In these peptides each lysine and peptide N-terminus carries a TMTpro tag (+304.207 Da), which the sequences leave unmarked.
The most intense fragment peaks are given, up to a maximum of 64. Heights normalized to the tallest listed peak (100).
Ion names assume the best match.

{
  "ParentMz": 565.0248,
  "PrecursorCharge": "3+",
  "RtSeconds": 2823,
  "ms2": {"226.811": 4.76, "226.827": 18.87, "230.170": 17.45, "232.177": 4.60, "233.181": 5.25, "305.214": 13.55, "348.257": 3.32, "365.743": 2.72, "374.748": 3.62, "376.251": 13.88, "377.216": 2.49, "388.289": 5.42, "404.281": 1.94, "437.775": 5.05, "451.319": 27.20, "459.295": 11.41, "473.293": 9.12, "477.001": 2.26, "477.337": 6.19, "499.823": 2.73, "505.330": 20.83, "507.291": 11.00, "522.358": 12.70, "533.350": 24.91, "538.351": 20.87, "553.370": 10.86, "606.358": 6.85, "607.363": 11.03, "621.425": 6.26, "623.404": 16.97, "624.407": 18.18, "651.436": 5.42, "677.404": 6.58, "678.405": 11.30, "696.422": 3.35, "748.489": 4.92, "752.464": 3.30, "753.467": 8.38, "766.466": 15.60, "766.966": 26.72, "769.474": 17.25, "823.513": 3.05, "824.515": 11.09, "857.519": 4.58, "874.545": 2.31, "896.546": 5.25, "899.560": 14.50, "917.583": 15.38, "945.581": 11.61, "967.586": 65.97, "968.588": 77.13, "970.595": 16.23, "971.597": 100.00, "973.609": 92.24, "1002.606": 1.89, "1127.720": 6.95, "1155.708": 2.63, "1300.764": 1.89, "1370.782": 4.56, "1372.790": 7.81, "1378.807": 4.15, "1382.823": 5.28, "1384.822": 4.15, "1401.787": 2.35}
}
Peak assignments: 451.319 is y1 +K | 538.351 is y2 +S | 651.436 is y3 +I | 748.489 is y4 +P | 374.748 is y4^2+ | 874.545 is b6 | 437.775 is b6^2+ | 945.581 is b7 +A | 473.293 is b7^2+ | 1155.708 is b9 +PI | 365.743 is y4-18^2+ | 857.519 is b6-17 | 917.583 is a7 | 1127.720 is a9 | 305.214 is tag ion
Possible identities:
1. RVVTGGAPISK, 0.90
Molecular formula: C63[13C]14H135N17[15N]4O20
Monoisotopic mass: 1692.0543 Da
Error: -1.0 ppm
Backbone bonds with an ion: 5 of 10
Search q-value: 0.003
Species: Bdellovibrio bacteriovorus
Neutral mass: 1692.053 Da

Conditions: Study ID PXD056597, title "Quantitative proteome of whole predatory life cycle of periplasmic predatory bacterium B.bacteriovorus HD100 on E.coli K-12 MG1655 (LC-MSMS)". The sample analysed here came from Bdellovibrio bacteriovorus HD100. The sample: strain: HD100 and K-12 MG1655; material: cell pellet; genotype: wild type; medium: Ca/HEPES buffer. Cleaved with trypsin. What were the spectra measured on? Orbitrap Fusion Lumos.